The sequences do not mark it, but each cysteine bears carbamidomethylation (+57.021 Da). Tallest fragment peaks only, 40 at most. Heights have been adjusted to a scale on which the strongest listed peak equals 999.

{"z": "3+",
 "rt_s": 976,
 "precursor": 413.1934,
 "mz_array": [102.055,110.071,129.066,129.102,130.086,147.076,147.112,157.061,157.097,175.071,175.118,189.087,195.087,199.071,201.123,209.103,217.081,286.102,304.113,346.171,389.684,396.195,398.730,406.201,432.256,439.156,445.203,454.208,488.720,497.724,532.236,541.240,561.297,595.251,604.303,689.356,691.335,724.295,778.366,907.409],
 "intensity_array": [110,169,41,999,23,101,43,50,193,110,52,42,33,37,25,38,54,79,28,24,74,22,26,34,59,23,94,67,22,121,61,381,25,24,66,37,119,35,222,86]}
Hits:
1) GVSSESSGDREK, very strong, 99%
Modified residues: none; Chemical formula: C47H80N16O23; Calculated mass: 1236.5582 Da; Matched intensity: 85%; Order taken from the database: G1-V2, G8-D9, R10-E11
Identified fragments: immonium E = 102.06; a2 = 129.10; y1-NH3 = 130.09; internal-SS-CO = 147.08; y1 = 147.11; internal-SS-H2O = 157.06; b2 = 157.10; internal-SS = 175.07; internal-SE-CO = 189.09; internal-SE-H2O = 199.07; internal-SE = 217.08; internal-SSE-H2O = 286.10; internal-SSE = 304.11; y6++ = 346.17; y7++ = 389.68; y3 = 432.26; y8-H2O++ = 445.20; y8++ = 454.21; y9-H2O++ = 488.72; y9++ = 497.72; y10-H2O++ = 532.24; y10++ = 541.24; y5 = 604.30; y6 = 691.34; y7 = 778.37; y8 = 907.41

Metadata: Species: Homo sapiens. The sample: material: primary fallopian tube epithelial cells. Digestion of the proteins employed trypsin. Method used for fragmentation: HCD.